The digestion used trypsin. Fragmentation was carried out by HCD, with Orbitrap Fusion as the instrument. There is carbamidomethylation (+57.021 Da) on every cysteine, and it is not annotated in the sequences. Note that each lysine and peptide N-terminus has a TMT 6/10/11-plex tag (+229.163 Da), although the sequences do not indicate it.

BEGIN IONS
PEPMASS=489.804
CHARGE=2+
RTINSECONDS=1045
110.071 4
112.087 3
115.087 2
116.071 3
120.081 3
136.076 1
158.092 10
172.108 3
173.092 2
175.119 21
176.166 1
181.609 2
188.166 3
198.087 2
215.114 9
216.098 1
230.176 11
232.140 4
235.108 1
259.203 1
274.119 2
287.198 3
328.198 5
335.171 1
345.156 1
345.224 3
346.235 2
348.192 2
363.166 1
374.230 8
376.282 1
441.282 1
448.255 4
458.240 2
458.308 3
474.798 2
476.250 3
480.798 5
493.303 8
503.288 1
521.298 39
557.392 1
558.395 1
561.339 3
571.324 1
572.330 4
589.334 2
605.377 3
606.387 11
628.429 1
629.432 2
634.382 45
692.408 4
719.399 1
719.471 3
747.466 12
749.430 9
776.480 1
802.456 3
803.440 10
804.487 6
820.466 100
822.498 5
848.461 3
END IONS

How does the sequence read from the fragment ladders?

With a charge of 2+, the precursor at m/z 489.804 amounts to 977.593 Da as a neutral molecule.

y series read C-terminus first; origin at water plus a proton (19.018):
y1 175.119: +156.101 = R
y2 232.140: +57.021 = G
y3 345.224: +113.084 = L/I
y4 458.308: +113.084 = L/I
y5 605.377: +147.069 = F
y6 692.408: +87.031 = S
Gap from the last y ion to MH+: 286.19 = G with the terminal +229.16

Stepping through the b ions from the N-terminus, beginning from a proton (1.007):
b 634.382: +633.375 = a gap, left open
b 747.466: +113.084 = L/I
b 804.487: +57.021 = G
MH+ less water exceeds the last b ion by 156.10, corresponding to R

GSFLLGR is the matched peptide, and its calculated mass is 977.586 Da. The steps do not tell L from I, so the letters chosen there are not shown by the ladders.

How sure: very high, 99%
Peak labels: 112.09 [R-NH3 immonium], 120.08 [F immonium], 158.09 [y1-NH3], 175.12 [y1], 215.11 [y2-NH3], 232.14 [y2], 235.11 [int SF], 328.20 [y3-NH3], 345.22 [y3], 348.19 [int SFL], 441.28 [y4-NH3], 458.31 [y4], 480.80 [precursor-H2O++], 605.38 [y5], 634.38 [b4], 692.41 [y6], 747.47 [b5], 804.49 [b6]